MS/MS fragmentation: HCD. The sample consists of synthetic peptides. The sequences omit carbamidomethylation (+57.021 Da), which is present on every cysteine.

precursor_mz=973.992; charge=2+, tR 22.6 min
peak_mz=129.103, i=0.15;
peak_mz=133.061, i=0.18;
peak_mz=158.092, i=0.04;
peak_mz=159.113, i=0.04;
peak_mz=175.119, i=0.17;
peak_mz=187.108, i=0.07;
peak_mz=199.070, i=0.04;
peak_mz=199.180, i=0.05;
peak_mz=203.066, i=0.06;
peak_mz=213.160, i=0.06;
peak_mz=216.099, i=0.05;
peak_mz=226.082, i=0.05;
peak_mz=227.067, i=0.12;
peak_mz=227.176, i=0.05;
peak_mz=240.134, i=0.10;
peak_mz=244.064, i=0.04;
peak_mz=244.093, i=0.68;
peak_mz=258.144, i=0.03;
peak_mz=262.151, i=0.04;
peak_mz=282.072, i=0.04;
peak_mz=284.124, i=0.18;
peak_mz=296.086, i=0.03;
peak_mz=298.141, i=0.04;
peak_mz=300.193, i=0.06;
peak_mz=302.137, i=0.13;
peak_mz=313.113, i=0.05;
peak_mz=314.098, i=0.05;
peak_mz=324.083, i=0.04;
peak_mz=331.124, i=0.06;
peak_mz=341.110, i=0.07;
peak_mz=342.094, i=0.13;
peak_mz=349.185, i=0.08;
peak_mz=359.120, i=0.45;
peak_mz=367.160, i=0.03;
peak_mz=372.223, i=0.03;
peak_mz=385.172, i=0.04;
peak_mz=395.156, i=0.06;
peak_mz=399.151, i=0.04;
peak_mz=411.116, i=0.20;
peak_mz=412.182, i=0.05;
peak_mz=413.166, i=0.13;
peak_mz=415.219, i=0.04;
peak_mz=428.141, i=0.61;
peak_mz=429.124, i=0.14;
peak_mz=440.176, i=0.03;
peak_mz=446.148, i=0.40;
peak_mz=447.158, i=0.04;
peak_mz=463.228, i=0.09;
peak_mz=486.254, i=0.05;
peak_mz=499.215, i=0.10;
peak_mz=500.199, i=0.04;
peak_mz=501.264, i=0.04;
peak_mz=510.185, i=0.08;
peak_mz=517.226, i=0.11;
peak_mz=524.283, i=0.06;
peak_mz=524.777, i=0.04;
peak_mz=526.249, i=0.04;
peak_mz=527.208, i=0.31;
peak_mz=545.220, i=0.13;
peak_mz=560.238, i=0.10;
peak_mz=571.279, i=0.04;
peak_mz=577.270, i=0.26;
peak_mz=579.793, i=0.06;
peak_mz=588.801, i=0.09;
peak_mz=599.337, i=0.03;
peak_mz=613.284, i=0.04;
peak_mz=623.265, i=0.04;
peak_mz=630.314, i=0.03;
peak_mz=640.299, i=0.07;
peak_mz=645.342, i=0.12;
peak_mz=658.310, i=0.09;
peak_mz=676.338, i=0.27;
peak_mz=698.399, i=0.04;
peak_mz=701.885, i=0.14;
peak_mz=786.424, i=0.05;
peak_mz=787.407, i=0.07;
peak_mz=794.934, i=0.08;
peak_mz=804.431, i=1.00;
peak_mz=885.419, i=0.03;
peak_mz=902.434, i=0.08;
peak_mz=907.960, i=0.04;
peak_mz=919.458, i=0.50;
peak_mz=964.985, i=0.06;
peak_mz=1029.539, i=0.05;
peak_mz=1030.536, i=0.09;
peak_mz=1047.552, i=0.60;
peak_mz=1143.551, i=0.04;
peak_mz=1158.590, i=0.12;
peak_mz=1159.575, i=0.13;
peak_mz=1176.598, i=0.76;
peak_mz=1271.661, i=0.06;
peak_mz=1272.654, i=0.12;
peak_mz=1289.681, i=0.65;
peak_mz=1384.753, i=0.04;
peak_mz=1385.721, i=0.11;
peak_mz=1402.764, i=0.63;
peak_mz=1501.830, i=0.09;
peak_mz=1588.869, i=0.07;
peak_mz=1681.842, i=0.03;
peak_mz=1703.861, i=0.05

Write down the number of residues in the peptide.
Residue count: 17.

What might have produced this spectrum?
DQDSVLLEKDKVNNSSR (confidence 99%)

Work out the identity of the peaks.
158.092	y1-NH3
159.113	int SV-CO
175.119	y1
187.108	int SV
199.180	int LL-CO
203.066	int DS
213.160	int VL
216.099	a2
226.082	b2-H2O
227.067	b2-NH3
227.176	int LL
240.134	int EK-H2O
244.093	b2
258.144	int EK
262.151	y2
284.124	int DSV-H2O
300.193	int SVL
302.137	int DSV
331.124	a3
341.110	b3-H2O
342.094	b3-NH3
349.185	y3
359.120	b3
372.223	int KDK
415.219	int DSVL
428.141	b4-H2O
429.124	b4-NH3
446.148	b4
463.228	y4
486.254	int LEKD
501.264	int EKDK
517.226	a5
524.283	y9^2+
527.208	b5-H2O
545.220	b5
560.238	y5-NH3
577.270	y5
579.793	y10-H2O^2+
588.801	y10^2+
640.299	b6-H2O
645.342	y11^2+
658.310	b6
676.338	y6
701.885	y12^2+
786.424	y7-H2O
787.407	y7-NH3
794.934	y14^2+
804.431	y7
902.434	y8-NH3
907.960	y16-NH3^2+
919.458	y8
964.985	precursor-H2O^2+
1029.539	y9-H2O
1030.536	y9-NH3
1047.552	y9
1143.551	b10
1158.590	y10-H2O
1159.575	y10-NH3
1176.598	y10
1272.654	y11-NH3
1289.681	y11
1384.753	y12-H2O
1402.764	y12
1501.830	y13
1588.869	y14

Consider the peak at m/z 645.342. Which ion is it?
You are looking at y11^2+ at m/z 645.342, which corresponds to the last 11 residues (LEKDKVNNSSR), charge 2+.

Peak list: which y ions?
y1, y2, y3, y4, y5, y6, y7, y8, y9, y10, y11, y12, y13 and y14.

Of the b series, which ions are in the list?
b2, b3, b4, b5, b6 and b10.